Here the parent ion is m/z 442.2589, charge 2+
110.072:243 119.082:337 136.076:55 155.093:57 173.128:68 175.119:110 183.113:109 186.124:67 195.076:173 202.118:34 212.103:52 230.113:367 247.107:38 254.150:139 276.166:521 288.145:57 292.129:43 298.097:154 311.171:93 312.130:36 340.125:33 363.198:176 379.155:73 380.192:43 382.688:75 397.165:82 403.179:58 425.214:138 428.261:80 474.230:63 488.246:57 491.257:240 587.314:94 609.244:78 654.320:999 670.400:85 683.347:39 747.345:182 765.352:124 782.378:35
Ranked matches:
1. NVK(+114.04)GPVR: highly likely
Modified residues: a diglycine remnant of ubiquitin on K3
Molecular formula: C37H66N14O11
Calculated monoisotopic mass: 882.5035 Da
Share of listed intensity explained: 6%
Bonds covered: 3 of 6
Species: Phaffia rhodozyma
Residues whose order the peaks leave open: N1-V2, G4-V6
Labelled peaks:
110.072 243 unknown
119.082 337 unknown
136.076 55 unknown
155.093 57 unknown
173.128 68 unknown
175.119 110 y1
183.113 109 unknown
186.124 67 a2
195.076 173 unknown
202.118 34 unknown
212.103 52 unknown
230.113 367 unknown
247.107 38 unknown
254.150 139 unknown
276.166 521 unknown
288.145 57 unknown
292.129 43 unknown
298.097 154 unknown
311.171 93 unknown
312.130 36 unknown
340.125 33 unknown
363.198 176 unknown
379.155 73 unknown
380.192 43 unknown
382.688 75 unknown
397.165 82 unknown
403.179 58 unknown
425.214 138 unknown
428.261 80 y4
474.230 63 unknown
488.246 57 unknown
491.257 240 unknown
587.314 94 unknown
609.244 78 unknown
654.320 999 unknown
670.400 85 y5
683.347 39 unknown
747.345 182 unknown
765.352 124 unknown
782.378 35 unknown
Looks chimeric with: HC(+57.02)VPDTR [z=2] - y2 276.166, b2 298.097, b3 397.165, y4 488.246, y5 587.314, b5 609.244, y6 747.345

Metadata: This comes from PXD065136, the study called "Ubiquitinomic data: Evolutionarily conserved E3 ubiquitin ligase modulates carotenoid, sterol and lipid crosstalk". Sample species: Phaffia rhodozyma. Sample details: strain: CBS 6938; genotype: wild type; material: cells; time: 12 h culture; extract: K-ε-GG ubiquitin remnant peptide enrichment. The protease here was trypsin. Recorded with HCD fragmentation (instrument: Q Exactive HF-X).